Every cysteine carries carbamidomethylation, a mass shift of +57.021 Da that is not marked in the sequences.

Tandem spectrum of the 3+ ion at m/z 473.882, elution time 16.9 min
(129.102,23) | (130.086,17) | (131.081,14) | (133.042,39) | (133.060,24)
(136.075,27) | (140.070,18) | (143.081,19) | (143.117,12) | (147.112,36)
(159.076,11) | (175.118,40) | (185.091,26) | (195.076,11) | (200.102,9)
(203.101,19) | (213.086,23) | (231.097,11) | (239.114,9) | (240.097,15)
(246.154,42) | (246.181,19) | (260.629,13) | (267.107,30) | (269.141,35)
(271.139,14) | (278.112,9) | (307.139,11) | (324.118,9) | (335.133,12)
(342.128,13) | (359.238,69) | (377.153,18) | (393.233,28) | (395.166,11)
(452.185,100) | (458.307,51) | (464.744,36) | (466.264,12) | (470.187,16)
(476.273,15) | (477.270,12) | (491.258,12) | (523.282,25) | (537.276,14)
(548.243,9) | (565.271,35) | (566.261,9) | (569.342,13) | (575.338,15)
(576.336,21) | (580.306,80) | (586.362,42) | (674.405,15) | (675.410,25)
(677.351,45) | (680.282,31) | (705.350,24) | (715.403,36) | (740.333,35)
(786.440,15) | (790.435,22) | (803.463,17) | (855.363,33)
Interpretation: HEQGIDCGGGYVK (confident, 99%)
Mods: only the fixed ones
Molecular formula: C59H90N18O21S
Calculated mass: 1418.6249 Da
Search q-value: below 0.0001
From protein: Calreticulin (crt-1, P27798)
Species: Caenorhabditis elegans
Stretches of unproven order: H1-E2, G10-Y11
Assignments: 129.102 y1-H2O+, 130.086 y1-NH3+, 133.042 immonium C(cam), 136.075 immonium Y, 147.112 y1+, 239.114 a2+, 246.181 y2+, 267.107 b2+, 278.112 int. GGY, 335.133 int. GGGY, 377.153 b3-H2O+, 395.166 b3+, 452.185 b4+, 466.264 y4+, 523.282 y5+, 537.276 a5+, 548.243 b5-NH3+, 565.271 b5+, 580.306 y6+, 740.333 y7+, 855.363 y8+

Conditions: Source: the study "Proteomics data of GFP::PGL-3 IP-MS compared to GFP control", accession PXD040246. The sample was prepared from Caenorhabditis elegans. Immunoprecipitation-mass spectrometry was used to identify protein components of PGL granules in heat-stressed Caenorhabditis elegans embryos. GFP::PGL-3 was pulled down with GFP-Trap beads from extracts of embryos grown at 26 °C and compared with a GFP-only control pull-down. Experimental condition: material: embryos; treatment: heat stress (26 °C); extract: GFP-Trap immunoprecipitation. The proteins were cleaved with trypsin. Run on Orbitrap Exploris 480, fragmented with HCD.